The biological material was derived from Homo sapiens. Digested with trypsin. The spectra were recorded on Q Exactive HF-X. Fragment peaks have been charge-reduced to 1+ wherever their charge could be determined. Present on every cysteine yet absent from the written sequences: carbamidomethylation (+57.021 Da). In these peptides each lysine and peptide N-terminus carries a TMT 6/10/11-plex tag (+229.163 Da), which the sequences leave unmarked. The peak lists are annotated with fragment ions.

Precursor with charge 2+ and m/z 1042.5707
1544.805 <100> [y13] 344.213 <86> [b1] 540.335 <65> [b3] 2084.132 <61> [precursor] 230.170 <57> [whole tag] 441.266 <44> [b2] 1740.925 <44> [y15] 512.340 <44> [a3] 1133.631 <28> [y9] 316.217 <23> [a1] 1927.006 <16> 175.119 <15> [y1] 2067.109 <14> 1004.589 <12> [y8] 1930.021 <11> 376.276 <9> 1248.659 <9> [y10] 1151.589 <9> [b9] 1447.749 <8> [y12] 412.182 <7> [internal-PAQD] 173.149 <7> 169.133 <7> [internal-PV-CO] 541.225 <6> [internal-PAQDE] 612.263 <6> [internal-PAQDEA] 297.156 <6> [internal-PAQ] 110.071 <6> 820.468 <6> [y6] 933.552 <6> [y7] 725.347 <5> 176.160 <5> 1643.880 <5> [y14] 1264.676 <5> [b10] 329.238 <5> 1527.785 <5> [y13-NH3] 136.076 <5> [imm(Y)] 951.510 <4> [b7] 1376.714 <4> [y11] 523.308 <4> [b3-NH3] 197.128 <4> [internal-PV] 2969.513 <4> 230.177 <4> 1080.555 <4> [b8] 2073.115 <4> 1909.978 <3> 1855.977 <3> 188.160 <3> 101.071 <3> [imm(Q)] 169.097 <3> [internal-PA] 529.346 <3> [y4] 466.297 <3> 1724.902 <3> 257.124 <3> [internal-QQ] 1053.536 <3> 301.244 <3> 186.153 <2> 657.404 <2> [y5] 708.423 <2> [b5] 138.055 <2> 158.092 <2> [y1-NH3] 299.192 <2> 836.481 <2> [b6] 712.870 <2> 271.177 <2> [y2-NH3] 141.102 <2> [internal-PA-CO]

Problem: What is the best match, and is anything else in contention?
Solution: NPVPAQDEALYQQLLR - high, 99%

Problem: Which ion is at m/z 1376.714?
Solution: m/z 1376.714 is labelled y11, which refers to the last 11 residues (QDEALYQQLLR), charge 1+.

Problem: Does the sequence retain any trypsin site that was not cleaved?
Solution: No missed sites.